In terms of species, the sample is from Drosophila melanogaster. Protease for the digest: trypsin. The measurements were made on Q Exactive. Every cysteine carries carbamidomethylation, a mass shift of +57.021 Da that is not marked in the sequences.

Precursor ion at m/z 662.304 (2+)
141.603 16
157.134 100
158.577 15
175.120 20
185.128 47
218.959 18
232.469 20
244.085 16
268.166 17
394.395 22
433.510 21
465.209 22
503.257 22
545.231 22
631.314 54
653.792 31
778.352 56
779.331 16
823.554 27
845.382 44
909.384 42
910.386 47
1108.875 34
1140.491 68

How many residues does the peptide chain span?
It has 11 residues.

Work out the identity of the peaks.
175.120 = y1 +R | 503.257 = y4 +QAE | 631.314 = y5 +Q | 778.352 = y6 +M(+15.99) | 909.384 = y7 +M | 185.128 = b2 +AL | 268.166 = b3-H2O | 157.134 = a2 | 653.792 = parent-NH3^2 | 910.386 = y7+i

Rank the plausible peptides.
1) ALTEMM(+15.99)QQAER, probability 98%